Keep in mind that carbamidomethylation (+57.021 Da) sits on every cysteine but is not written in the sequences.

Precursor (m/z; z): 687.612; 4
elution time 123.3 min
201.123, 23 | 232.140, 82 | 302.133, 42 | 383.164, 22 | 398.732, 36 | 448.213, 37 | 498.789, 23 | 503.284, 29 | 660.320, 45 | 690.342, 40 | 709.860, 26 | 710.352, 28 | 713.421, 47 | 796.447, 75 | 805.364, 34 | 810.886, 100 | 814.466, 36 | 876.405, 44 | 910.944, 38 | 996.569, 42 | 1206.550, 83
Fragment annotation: 232.14 -> y(2); 448.21 -> y(4); 690.34 -> y(6); 805.36 -> y(7); 876.41 -> y(8); 1206.55 -> y(11); 660.32 -> y(12)^2; 709.86 -> y(13)^2; 810.89 -> y(15)^2; 910.94 -> y(17)^2; 503.28 -> b(5); 713.42 -> b(7); 814.47 -> b(8); 796.45 -> b(8)-18; 398.73 -> b(8)-18^2; 996.57 -> b(10)-18; 498.79 -> b(10)-18^2; 201.12 -> internal LS; 302.13 -> internal SDV
Best hit: KLSSSPLTLSISDVLSDKADELTDGR, confident
Modified residues: none | Molecular formula: C116H199N31O45 | Calculated mass: 2746.4236 Da | Bond coverage: 13 of 25 | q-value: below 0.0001

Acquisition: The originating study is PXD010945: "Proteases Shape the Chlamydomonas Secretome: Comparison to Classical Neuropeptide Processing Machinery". Sample from Chlamydomonas reinhardtii. Sample conditions: material: soluble secretome of mating gametes; extract: SDS-PAGE gel slice, tryptic digest. Protease used: trypsin. The measurements were made on Orbitrap Fusion.